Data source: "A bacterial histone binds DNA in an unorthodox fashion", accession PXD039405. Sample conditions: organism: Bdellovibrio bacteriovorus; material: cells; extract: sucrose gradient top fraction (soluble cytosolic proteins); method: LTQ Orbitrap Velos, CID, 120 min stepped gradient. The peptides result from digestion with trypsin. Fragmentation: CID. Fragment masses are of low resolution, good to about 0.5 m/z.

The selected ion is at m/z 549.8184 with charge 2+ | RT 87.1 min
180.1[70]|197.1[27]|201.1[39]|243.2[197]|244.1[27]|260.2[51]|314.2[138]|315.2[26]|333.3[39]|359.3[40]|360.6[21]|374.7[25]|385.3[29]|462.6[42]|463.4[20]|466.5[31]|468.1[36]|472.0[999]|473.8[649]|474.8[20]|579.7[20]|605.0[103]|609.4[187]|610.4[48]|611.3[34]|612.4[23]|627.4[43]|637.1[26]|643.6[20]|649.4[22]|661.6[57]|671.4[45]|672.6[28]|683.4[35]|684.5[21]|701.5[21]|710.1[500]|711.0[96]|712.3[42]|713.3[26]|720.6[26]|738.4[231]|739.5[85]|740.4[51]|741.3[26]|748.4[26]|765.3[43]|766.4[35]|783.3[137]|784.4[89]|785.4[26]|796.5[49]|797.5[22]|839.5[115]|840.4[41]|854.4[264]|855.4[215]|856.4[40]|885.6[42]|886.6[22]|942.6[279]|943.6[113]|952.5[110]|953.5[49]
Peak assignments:
* 260.2 = y(2)
* 359.3 = y(3)
* 609.4 = y(5)
* 738.4 = y(6)
* 885.6 = y(7)
* 942.6 = y(8)
* 472.0 = y(8)(2+)
* 627.4 = b(6)
* 314.2 = b(6)(2+)
* 740.4 = b(7)
* 839.5 = b(8)
* 952.5 = b(9)
* 243.2 = y(2)-17
* 333.3 = a(4)
* 610.4 = y(5) 13C
* 739.5 = y(6) 13C
* 741.3 = b(7) 13C
* 840.4 = b(8) 13C
* 886.6 = y(7) 13C
* 943.6 = y(8) 13C
* 953.5 = b(9) 13C
Call: GVGFEHLVLK, 99%
Matched intensity: 48%
Backbone bonds with an ion: 8 of 9
From protein: Uncharacterized protein (B9G79_01850, A0A1Z3N4I8)